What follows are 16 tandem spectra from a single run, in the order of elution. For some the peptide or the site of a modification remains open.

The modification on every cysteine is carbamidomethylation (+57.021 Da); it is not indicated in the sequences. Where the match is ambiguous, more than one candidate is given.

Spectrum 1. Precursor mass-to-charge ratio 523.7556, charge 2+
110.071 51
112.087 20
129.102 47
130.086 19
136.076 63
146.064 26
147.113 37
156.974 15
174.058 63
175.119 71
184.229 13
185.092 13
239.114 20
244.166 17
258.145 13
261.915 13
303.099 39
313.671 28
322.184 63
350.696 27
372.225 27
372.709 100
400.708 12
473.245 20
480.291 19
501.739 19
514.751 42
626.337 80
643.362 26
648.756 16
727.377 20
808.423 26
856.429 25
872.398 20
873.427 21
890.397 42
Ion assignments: 175.119 = y1, 643.362 = y5, 322.184 = y5^2, 372.709 = y6^2, 174.058 = b1, 303.099 = b2, 872.398 = b7, 626.337 = y5-NH3, 313.671 = y5-NH3^2, 727.377 = y6-NH3, 856.429 = y7-NH3, 146.064 = a1, 514.751 = parent-H2O^2, 185.092 = internal PS, 112.087 = imm. R-NH3
Matches: {"(+42.01)-METPSQRR": "65%"}

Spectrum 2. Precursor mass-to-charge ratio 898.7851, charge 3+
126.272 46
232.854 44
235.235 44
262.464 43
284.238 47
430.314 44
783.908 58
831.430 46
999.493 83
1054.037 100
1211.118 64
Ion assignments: 999.493 = y10, 1054.037 = y20^2, 1211.118 = y23^2, 831.430 = y24^3, 783.908 = b15^2
Matches: {"SDAEGKPARQGKLEVEGGPGEQAQQK": "60%"}

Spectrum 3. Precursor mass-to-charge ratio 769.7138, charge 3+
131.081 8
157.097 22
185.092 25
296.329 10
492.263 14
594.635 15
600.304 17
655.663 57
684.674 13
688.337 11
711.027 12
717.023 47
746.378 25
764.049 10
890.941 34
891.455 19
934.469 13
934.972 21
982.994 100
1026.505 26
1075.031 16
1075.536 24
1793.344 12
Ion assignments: 600.304 = y5, 492.263 = y9^2, 890.941 = y16^2, 934.469 = y17^2, 982.994 = y18^2, 1026.505 = y19^2, 684.674 = y19^3, 1075.031 = y20^2, 717.023 = y20^3, 131.081 = a2, 764.049 = parent-NH3^3, 157.097 = internal SP-CO, 185.092 = internal SP, 934.972 = y17^2 13C, 1075.536 = y20^2 13C
Matches: {"ASPSPSPSEARQEPASKPDVNR": "90%"}
PTMs: none
Residues whose order the peaks leave open: A1-S2, P7-E13, P14-K17, P18-R22

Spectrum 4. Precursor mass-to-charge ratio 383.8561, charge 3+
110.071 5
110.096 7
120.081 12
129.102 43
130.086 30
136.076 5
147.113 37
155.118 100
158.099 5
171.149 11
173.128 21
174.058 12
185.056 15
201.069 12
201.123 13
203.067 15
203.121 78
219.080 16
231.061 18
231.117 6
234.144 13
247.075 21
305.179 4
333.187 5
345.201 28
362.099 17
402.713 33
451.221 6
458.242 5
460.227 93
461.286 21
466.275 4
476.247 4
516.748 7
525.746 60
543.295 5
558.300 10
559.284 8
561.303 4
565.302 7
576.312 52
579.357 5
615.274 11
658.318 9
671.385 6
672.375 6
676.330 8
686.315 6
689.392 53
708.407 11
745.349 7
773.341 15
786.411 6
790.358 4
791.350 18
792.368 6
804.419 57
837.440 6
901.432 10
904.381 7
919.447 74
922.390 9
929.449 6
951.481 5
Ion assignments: 147.113 = y1, 234.144 = y2, 305.179 = y3, 461.286 = y4, 576.312 = y5, 689.392 = y6, 345.201 = y6^2, 804.419 = y7, 402.713 = y7^2, 919.447 = y8, 460.227 = y8^2, 525.746 = y9^2, 231.117 = b2, 129.102 = y1-H2O, 130.086 = y1-NH3, 558.300 = y5-H2O, 559.284 = y5-NH3, 671.385 = y6-H2O, 672.375 = y6-NH3, 786.411 = y7-H2O, 901.432 = y8-H2O, 451.221 = y8-H2O^2, 516.748 = y9-H2O^2, 203.121 = a2, 203.067 = internal DD-CO, 219.080 = internal MD-CO, 231.061 = internal DD, 247.075 = internal MD, 362.099 = internal MDD
Matches: {"VMDDLDRASK": "99%"}
PTMs: none
Residues whose order the peaks leave open: none

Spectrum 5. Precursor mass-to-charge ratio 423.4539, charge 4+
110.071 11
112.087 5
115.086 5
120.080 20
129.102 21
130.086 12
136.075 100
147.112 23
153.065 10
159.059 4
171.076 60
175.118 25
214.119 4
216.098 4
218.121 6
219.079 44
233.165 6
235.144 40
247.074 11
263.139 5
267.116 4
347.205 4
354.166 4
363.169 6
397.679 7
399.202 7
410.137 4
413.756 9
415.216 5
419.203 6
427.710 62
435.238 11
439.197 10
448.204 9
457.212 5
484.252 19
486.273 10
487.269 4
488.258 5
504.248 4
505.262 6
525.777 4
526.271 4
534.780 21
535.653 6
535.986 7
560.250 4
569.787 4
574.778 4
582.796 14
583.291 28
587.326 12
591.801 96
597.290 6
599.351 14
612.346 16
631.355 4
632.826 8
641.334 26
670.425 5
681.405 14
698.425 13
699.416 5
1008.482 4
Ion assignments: 175.118 = y1, 399.202 = y6^2, 427.710 = y7^2, 484.252 = y8^2, 534.780 = y9^2, 591.801 = y10^2, 641.334 = y11^2, 247.074 = b2, 410.137 = b3, 525.777 = y9-H2O^2, 526.271 = y9-NH3^2, 582.796 = y10-H2O^2, 583.291 = y10-NH3^2, 632.826 = y11-NH3^2, 219.079 = a2, 214.119 = internal VN, 216.098 = internal NT, 235.144 = internal YV-CO, 263.139 = internal YV, 110.071 = imm. H, 112.087 = imm. R-NH3, 136.075 = imm. Y
Matches: {"DMYVNTIGHREAER": "99%"}
PTMs: none
Residues whose order the peaks leave open: D1-M2, H9-E13

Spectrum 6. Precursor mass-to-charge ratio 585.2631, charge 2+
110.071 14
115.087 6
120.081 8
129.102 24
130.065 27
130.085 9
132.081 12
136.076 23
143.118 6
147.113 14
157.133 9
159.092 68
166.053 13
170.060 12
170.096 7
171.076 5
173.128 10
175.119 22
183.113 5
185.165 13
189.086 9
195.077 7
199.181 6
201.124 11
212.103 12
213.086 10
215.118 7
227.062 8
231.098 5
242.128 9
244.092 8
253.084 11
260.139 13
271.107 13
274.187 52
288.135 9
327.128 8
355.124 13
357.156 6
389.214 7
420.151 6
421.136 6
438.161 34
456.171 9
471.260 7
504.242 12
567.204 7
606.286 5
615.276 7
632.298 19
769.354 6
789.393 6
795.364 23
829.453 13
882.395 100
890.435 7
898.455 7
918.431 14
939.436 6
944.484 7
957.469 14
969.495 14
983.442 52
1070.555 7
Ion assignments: 175.119 = y1, 274.187 = y2, 389.214 = y3, 504.242 = y4, 632.298 = y5, 795.364 = y6, 882.395 = y7, 983.442 = y8, 288.135 = b2, 615.276 = y5-NH3, 357.156 = b3-H2O, 260.139 = a2, 171.076 = internal TS-H2O, 189.086 = internal TS, 244.092 = internal QD, 136.076 = imm. Y, 159.092 = imm. W
Matches: {"WTSYQDDVR": "99%"}
PTMs: none
Residues whose order the peaks leave open: none

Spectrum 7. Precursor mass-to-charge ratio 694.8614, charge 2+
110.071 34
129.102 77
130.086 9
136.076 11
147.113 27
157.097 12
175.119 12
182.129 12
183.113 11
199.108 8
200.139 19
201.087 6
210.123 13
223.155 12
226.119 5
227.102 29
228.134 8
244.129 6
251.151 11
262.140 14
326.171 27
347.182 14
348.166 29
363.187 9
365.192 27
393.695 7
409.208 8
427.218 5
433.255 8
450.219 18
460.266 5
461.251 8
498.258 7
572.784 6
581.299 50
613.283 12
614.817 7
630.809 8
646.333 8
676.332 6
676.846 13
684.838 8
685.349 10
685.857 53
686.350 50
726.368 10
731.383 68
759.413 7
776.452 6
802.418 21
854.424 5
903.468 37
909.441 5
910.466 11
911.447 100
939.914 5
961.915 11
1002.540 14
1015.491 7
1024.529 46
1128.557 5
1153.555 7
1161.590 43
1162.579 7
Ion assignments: 147.113 = y1, 262.140 = y2, 363.187 = y3, 450.219 = y4, 613.283 = y5, 726.368 = y6, 854.424 = y7, 911.447 = y8, 1024.529 = y9, 1161.590 = y10, 581.299 = y10^2, 228.134 = b2, 365.192 = b3, 129.102 = y1-H2O, 130.086 = y1-NH3, 244.129 = y2-H2O, 572.784 = y10-NH3^2, 210.123 = b2-H2O, 347.182 = b3-H2O, 348.166 = b3-NH3, 460.266 = b4-H2O, 461.251 = b4-NH3, 646.333 = b6-NH3, 759.413 = b7-NH3, 200.139 = a2, 685.857 = parent-H2O^2, 686.350 = parent-NH3^2, 223.155 = internal HI-CO, 251.151 = internal HI, 110.071 = imm. H, 136.076 = imm. Y
Matches: {"QVHIGQLYSTDK": "99%"}
PTMs: none
Residues whose order the peaks leave open: Q1-V2
Apparently also in the isolation window: SAPEVTAPGAPAYR [z=2] - 175.119 = y1, 731.383 = y7, 802.418 = y8, 903.468 = y9, 1002.540 = y10

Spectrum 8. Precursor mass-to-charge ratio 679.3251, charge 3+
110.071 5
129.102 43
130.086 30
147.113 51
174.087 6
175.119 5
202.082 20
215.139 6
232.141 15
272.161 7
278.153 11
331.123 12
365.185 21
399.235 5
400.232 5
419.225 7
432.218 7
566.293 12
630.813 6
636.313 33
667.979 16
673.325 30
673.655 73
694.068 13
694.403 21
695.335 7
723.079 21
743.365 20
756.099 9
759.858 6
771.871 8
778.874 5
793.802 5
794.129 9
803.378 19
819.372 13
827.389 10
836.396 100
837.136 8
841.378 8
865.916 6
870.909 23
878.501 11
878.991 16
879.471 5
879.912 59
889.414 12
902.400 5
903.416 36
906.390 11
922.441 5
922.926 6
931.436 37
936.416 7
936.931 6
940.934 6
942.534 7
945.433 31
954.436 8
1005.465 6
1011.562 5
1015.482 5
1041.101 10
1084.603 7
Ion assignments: 147.113 = y1, 278.153 = y2, 365.185 = y3, 819.372 = y13^2, 636.313 = y15^3, 399.235 = b3, 400.232 = b6^2, 743.365 = b11^2, 836.396 = b13^2, 879.912 = b14^2, 945.433 = b15^2, 129.102 = y1-H2O, 130.086 = y1-NH3, 827.389 = b13-H2O^2, 870.909 = b14-H2O^2, 215.139 = a2, 673.325 = parent-H2O^3, 673.655 = parent-NH3^3
Matches: {"EIRPFRQNWEEADSMK": "90%"}
PTMs: none
Residues whose order the peaks leave open: I2-R3, P4-R6, Q7-E11, A12-D13

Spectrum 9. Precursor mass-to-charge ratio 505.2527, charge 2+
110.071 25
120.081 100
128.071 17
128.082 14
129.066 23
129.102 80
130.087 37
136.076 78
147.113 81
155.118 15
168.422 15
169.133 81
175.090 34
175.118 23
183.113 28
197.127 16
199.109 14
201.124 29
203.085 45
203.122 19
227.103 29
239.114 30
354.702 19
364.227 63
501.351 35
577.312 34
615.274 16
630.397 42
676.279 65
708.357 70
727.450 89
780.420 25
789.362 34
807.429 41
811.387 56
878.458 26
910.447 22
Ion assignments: 175.118 = y1, 577.312 = y5, 708.357 = y6, 807.429 = y7, 878.458 = y8, 203.085 = b2, 175.090 = a2
Matches: {"MAVMAMVTR": "95%"}
PTMs: none
Residues whose order the peaks leave open: A5-T8
Apparently also in the isolation window: KMWDDLPEVVRK [z=3] - 147.113 = y1, 501.351 = y4, 630.397 = y5, 676.279 = b5, 727.450 = y6, 789.362 = b6

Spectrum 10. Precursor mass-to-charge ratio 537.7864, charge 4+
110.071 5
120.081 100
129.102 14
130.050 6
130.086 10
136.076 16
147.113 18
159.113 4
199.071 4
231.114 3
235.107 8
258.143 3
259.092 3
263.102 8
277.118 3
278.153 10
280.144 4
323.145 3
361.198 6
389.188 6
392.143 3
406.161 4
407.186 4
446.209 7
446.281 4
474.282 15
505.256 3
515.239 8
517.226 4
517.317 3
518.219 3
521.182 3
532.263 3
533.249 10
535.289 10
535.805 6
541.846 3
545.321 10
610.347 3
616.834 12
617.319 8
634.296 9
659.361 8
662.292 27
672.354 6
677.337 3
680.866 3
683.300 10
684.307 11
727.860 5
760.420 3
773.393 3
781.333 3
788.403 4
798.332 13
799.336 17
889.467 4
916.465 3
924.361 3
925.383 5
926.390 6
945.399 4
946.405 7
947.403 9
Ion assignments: 147.113 = y1, 672.354 = y6, 616.834 = y11^2, 680.866 = y12^2, 361.198 = b3, 474.282 = b4, 545.321 = b5, 659.361 = b6, 788.403 = b7, 916.465 = b8, 129.102 = y1-H2O, 130.086 = y1-NH3, 258.143 = y2-H2O, 120.081 = imm. F, 136.076 = imm. Y
Matches: {"RGFLANEQYGALRPDLAEK": "90%"}
PTMs: none
Residues whose order the peaks leave open: R1-F3, Y9-R13, P14-E18
Apparently also in the isolation window: RMTGSEFDFEEMK [z=3] - 278.153 = y2, 533.249 = b5, 662.292 = b6, 798.332 = y6, 945.399 = y7

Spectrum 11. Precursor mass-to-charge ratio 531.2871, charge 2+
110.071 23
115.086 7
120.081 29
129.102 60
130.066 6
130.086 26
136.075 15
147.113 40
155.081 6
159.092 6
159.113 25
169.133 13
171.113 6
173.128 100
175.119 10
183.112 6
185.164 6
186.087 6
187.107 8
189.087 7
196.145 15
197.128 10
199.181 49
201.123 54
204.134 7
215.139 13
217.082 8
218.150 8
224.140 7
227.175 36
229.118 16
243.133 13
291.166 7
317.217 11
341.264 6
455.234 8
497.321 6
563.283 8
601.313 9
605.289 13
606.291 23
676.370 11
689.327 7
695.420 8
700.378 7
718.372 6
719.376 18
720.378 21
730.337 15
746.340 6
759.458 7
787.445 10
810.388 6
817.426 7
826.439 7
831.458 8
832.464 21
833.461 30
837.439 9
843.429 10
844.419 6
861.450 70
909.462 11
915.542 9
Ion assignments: 147.113 = y1, 317.217 = y3, 563.283 = y5, 676.370 = y6, 861.450 = y8, 201.123 = b2, 129.102 = y1-H2O, 130.086 = y1-NH3, 844.419 = y8-NH3, 183.112 = b2-H2O, 173.128 = a2
Matches: {"TVGQLMDGLK": "99%"}
PTMs: none
Residues whose order the peaks leave open: T1-V2, G3-Q4, M6-D7, G8-L9

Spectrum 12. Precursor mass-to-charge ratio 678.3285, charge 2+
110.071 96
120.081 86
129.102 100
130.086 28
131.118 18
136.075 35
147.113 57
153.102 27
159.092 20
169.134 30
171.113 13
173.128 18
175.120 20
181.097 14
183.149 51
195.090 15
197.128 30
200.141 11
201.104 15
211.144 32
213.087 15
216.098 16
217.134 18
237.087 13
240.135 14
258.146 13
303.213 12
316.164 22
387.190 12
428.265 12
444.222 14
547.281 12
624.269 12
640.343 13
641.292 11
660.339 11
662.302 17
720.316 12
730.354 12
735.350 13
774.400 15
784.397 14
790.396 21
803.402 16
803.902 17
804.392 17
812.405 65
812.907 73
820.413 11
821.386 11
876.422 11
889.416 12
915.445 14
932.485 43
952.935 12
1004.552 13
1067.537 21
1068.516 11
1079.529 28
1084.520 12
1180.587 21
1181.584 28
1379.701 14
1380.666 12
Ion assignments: nothing assigned
Matches: not identified

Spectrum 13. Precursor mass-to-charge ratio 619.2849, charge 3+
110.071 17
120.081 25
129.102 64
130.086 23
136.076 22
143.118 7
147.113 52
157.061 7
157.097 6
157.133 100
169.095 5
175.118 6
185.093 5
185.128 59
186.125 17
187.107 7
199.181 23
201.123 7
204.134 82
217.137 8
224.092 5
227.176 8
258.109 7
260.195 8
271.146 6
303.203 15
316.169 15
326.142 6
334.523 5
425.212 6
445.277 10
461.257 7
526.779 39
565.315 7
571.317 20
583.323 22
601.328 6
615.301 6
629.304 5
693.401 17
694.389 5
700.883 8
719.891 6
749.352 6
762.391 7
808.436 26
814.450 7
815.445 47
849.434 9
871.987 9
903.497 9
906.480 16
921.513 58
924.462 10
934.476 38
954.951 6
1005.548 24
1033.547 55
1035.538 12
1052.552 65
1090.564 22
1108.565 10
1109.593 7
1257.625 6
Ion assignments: nothing assigned
Matches: unidentified

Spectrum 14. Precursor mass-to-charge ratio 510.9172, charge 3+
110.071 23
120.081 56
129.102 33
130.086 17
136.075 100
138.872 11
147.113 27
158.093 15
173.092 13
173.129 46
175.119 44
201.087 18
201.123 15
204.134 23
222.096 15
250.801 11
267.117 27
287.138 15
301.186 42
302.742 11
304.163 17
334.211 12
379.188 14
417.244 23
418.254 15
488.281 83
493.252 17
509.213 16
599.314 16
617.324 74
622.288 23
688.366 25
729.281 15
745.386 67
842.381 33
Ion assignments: nothing assigned
Matches: unidentified

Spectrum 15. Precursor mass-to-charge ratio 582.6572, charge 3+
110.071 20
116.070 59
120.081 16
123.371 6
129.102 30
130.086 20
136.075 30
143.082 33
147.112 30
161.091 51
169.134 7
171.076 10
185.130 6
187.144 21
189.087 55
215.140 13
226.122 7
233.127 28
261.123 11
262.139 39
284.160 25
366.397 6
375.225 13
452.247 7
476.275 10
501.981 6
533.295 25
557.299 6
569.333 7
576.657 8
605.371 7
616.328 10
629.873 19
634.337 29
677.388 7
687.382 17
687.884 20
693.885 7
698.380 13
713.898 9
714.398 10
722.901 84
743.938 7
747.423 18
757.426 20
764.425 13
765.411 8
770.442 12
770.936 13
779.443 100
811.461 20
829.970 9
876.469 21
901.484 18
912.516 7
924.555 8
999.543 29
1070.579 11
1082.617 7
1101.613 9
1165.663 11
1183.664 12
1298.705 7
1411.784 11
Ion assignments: 147.112 = y1, 262.139 = y2, 375.225 = y3, 476.275 = y4, 533.295 = y5, 634.337 = y6, 747.423 = y7, 876.469 = y8, 629.873 = y11^2, 687.382 = y12^2, 722.901 = y13^2, 779.443 = y14^2, 829.970 = y15^2, 189.087 = b2, 757.426 = b7, 999.543 = b9, 129.102 = y1-H2O, 130.086 = y1-NH3, 616.328 = y6-H2O, 713.898 = y13-H2O^2, 714.398 = y13-NH3^2, 770.442 = y14-H2O^2, 770.936 = y14-NH3^2, 171.076 = b2-H2O, 284.160 = b3-H2O, 161.091 = a2, 576.657 = parent-H2O^3, 185.130 = internal LA, 187.144 = internal TL-CO, 215.140 = internal TL, 687.884 = y12^2 13C
Matches: {"STLADRLLELTGTIDK": "99%"}
PTMs: none
Residues whose order the peaks leave open: R6-L7

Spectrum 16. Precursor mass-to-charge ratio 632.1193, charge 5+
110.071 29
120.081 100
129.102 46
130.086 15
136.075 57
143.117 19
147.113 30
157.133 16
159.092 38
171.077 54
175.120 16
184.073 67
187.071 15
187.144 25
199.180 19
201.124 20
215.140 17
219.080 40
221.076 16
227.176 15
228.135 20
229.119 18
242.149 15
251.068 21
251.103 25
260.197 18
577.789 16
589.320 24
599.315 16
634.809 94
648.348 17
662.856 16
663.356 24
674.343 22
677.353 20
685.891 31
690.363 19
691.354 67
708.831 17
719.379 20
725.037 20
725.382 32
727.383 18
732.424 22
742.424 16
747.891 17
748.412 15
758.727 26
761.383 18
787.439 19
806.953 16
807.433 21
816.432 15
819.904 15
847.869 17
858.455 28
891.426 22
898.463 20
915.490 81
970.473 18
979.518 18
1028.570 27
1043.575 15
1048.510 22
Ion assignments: 147.113 = y1, 260.197 = y2, 187.144 = y3^2, 599.315 = b5, 589.320 = b10^2, 662.856 = b11^2, 129.102 = y1-H2O, 130.086 = y1-NH3, 110.071 = imm. H, 120.081 = imm. F, 159.092 = imm. W, 663.356 = b11^2 13C
Matches: {"RLEEASLLHQFQADADDIDAWMLDILK": "90%"}
PTMs: none
Residues whose order the peaks leave open: R1-A5, S6-Q10, Q12-D24

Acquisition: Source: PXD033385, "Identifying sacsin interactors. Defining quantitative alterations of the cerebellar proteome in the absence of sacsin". The study covers Homo sapiens and Mus musculus. The study asks what sacsin, the protein lost in the neurodegenerative ataxia ARSACS, does in neurons. Endogenous sacsin was immunoprecipitated from SH-SY5Y cells differentiated into neurons, with SACS knockout cells as the negative control, to find its interactors. Label-free proteomics compared cerebella of 5-month-old Sacs knockout and wild-type mice (3 each, each injected twice). Experimental condition: strain: C57BL/6; material: cerebellum; genotype: wild type; extract: whole tissue lysate (8 M urea); method: Orbitrap Exploris 480. Digestion protease: trypsin. Fragmentation | HCD.